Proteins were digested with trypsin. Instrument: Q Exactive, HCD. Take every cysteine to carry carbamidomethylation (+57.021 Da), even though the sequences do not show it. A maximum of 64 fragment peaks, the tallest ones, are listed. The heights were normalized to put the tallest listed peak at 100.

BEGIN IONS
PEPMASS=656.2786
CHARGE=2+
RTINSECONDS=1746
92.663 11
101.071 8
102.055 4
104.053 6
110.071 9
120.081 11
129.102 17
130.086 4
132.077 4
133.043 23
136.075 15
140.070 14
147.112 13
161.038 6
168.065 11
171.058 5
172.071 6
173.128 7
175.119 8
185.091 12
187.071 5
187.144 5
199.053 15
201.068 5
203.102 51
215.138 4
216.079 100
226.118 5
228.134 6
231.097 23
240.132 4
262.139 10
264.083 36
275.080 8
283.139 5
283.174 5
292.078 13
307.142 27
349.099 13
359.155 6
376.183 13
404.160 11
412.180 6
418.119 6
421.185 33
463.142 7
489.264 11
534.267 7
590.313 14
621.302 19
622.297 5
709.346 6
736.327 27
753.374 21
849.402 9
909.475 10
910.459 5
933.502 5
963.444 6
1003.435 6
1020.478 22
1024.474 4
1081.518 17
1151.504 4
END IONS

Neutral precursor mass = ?
(m/z − 1.00728) × 2 = 1310.543 Da.

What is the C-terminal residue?
Lysine (K)

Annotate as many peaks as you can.
- 147.112: y1 +K
- 307.142: y2 +C
- 421.185: y3 +N
- 534.267: y4 +I
- 621.302: y5 +S
- 736.327: y6 +D
- 849.402: y7 +I
- 963.444: y8 +N
- 1020.478: y9 +G
- 1151.504: y10 +M
- 292.078: b2 +CM
- 349.099: b3 +G
- 463.142: b4 +N
- 129.102: y1-H2O
- 130.086: y1-NH3
- 404.160: y3-NH3
- 1003.435: y9-NH3
- 133.043: a1
- 264.083: a2
- 104.053: imm M

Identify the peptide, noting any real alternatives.
CMGNIDSINCK
Posterior probability: 0.99

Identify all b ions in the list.
b2, b3 and b4.

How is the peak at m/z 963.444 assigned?
The ion observed at m/z 963.444 is y8. It represents the last 8 residues (NIDSINCK), charge 1+.